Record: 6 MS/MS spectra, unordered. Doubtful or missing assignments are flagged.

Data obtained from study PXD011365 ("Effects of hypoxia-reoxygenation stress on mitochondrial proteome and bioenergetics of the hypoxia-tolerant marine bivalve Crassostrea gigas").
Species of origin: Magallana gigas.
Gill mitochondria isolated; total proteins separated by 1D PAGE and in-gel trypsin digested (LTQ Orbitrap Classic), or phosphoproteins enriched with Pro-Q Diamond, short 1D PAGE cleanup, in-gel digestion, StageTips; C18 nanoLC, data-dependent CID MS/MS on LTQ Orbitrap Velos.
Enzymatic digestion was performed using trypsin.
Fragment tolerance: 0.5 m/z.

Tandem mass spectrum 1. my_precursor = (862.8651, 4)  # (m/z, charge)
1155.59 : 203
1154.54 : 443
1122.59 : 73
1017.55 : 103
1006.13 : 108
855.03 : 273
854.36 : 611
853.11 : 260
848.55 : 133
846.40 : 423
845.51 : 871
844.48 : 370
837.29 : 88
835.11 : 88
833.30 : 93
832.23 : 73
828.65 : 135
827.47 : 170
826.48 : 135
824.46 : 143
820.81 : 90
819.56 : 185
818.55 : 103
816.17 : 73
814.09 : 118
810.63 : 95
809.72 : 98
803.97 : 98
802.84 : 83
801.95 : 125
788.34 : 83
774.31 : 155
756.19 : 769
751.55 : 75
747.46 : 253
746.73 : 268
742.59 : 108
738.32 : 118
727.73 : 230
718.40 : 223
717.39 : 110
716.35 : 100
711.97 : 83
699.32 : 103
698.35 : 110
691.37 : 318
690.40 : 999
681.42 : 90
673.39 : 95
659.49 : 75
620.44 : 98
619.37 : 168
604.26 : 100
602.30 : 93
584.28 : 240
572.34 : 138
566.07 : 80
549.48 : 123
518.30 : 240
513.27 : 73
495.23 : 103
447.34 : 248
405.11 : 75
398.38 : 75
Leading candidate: none found

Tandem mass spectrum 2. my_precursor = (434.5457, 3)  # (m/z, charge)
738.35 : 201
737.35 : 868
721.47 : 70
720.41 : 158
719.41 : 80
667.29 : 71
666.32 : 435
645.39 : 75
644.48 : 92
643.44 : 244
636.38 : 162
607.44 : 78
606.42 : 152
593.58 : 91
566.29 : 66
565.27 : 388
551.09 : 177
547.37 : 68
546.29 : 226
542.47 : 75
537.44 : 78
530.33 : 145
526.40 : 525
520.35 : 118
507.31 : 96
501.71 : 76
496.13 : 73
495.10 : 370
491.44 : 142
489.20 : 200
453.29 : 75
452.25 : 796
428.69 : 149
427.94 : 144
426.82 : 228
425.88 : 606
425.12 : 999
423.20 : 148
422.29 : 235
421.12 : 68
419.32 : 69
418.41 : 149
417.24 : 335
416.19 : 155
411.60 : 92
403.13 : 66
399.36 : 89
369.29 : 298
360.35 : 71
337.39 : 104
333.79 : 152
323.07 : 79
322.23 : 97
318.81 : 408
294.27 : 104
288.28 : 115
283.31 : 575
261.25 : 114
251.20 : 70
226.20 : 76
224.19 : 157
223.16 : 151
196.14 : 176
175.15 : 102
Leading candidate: HSNILADDNFR (90%)
PTMs: none | Monoisotopic mass: 1300.6160 Da | Share of listed intensity explained: 38%
Peak labels:
738.35 : 201 y6 isotope
737.35 : 868 y6
721.47 : 70 unknown
720.41 : 158 unknown
719.41 : 80 unknown
667.29 : 71 y5 isotope
666.32 : 435 y5
645.39 : 75 unknown
644.48 : 92 unknown
643.44 : 244 unknown
636.38 : 162 b6
607.44 : 78 unknown
606.42 : 152 unknown
593.58 : 91 unknown
566.29 : 66 b5 isotope
565.27 : 388 b5
551.09 : 177 unknown
547.37 : 68 unknown
546.29 : 226 unknown
542.47 : 75 unknown
537.44 : 78 unknown
530.33 : 145 unknown
526.40 : 525 unknown
520.35 : 118 unknown
507.31 : 96 unknown
501.71 : 76 unknown
496.13 : 73 unknown
495.10 : 370 unknown
491.44 : 142 unknown
489.20 : 200 unknown
453.29 : 75 b4 isotope
452.25 : 796 b4
428.69 : 149 prec-18^3
427.94 : 144 unknown
426.82 : 228 unknown
425.88 : 606 unknown
425.12 : 999 unknown
423.20 : 148 unknown
422.29 : 235 unknown
421.12 : 68 unknown
419.32 : 69 unknown
418.41 : 149 unknown
417.24 : 335 unknown
416.19 : 155 unknown
411.60 : 92 unknown
403.13 : 66 unknown
399.36 : 89 unknown
369.29 : 298 y6^2
360.35 : 71 unknown
337.39 : 104 unknown
333.79 : 152 y5^2
323.07 : 79 unknown
322.23 : 97 y2
318.81 : 408 b6^2
294.27 : 104 unknown
288.28 : 115 unknown
283.31 : 575 b5^2
261.25 : 114 unknown
251.20 : 70 unknown
226.20 : 76 unknown
224.19 : 157 unknown
223.16 : 151 unknown
196.14 : 176 unknown
175.15 : 102 y1

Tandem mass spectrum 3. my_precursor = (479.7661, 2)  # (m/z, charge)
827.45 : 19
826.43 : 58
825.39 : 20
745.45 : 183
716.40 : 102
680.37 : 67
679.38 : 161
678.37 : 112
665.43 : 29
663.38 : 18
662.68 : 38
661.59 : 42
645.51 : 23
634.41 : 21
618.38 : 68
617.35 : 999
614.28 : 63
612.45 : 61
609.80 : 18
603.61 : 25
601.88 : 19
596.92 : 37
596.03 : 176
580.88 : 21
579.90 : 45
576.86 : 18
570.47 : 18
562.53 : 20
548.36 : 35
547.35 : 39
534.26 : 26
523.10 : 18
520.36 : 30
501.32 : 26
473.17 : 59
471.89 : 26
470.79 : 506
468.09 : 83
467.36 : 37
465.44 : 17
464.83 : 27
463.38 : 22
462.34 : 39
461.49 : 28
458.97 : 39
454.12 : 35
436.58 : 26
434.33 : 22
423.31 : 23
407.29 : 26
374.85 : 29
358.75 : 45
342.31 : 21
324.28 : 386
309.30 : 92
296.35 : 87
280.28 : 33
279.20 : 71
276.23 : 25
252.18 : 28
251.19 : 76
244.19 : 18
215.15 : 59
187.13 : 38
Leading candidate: unassigned

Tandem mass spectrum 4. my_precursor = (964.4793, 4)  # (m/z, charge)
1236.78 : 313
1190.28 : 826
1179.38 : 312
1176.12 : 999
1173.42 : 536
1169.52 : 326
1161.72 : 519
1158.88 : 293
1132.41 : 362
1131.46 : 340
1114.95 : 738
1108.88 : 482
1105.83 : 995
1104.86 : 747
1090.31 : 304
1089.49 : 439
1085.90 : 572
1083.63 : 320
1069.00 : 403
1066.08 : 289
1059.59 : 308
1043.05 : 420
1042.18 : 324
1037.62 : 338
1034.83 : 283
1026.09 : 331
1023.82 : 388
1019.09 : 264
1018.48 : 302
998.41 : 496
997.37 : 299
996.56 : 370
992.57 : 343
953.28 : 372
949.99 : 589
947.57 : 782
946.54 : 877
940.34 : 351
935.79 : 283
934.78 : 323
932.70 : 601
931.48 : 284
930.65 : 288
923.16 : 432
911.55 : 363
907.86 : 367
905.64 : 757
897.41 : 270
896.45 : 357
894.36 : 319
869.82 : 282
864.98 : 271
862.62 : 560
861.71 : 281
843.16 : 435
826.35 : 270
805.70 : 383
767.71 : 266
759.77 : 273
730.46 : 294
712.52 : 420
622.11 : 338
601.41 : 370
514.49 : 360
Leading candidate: no reliable match

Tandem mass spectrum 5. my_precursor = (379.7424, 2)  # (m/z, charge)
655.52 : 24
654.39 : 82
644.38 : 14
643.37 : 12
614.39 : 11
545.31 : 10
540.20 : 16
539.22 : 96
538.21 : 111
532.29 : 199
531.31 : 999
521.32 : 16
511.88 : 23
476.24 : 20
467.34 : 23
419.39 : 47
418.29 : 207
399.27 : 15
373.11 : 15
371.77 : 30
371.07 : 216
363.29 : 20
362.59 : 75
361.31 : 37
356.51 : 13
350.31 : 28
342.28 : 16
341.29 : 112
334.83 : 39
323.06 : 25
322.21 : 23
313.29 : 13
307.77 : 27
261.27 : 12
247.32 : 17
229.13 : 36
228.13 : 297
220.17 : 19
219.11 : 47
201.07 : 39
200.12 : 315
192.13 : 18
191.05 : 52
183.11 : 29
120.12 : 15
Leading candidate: NLIGTLK (55%)
Peak labels:
655.52 : 24 unknown
654.39 : 82 unknown
644.38 : 14 unknown
643.37 : 12 unknown
614.39 : 11 unknown
545.31 : 10 unknown
540.20 : 16 unknown
539.22 : 96 unknown
538.21 : 111 unknown
532.29 : 199 y5 isotope
531.31 : 999 y5
521.32 : 16 unknown
511.88 : 23 unknown
476.24 : 20 unknown
467.34 : 23 unknown
419.39 : 47 y4 isotope
418.29 : 207 y4
399.27 : 15 unknown
373.11 : 15 unknown
371.77 : 30 unknown
371.07 : 216 prec-18^2
363.29 : 20 unknown
362.59 : 75 unknown
361.31 : 37 y3
356.51 : 13 unknown
350.31 : 28 unknown
342.28 : 16 unknown
341.29 : 112 b3
334.83 : 39 unknown
323.06 : 25 unknown
322.21 : 23 unknown
313.29 : 13 unknown
307.77 : 27 unknown
261.27 : 12 unknown
247.32 : 17 unknown
229.13 : 36 unknown
228.13 : 297 b2
220.17 : 19 unknown
219.11 : 47 unknown
201.07 : 39 unknown
200.12 : 315 a2
192.13 : 18 unknown
191.05 : 52 unknown
183.11 : 29 unknown
120.12 : 15 unknown

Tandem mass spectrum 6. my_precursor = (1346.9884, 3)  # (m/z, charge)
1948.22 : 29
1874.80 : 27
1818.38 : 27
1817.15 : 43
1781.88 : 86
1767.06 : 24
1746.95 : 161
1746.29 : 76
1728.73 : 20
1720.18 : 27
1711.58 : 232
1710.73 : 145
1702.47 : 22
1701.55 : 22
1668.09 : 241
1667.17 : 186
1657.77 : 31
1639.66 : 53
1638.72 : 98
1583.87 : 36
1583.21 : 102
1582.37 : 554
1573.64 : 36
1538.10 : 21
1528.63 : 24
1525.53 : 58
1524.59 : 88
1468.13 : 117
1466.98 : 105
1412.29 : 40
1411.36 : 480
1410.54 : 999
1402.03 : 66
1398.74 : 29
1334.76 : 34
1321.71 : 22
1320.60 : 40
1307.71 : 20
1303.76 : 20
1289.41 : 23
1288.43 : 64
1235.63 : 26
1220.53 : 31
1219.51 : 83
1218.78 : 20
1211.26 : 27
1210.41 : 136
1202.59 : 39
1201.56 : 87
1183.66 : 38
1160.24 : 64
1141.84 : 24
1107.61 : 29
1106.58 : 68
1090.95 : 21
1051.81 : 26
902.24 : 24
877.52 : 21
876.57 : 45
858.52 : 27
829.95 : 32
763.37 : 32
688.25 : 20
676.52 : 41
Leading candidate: unidentified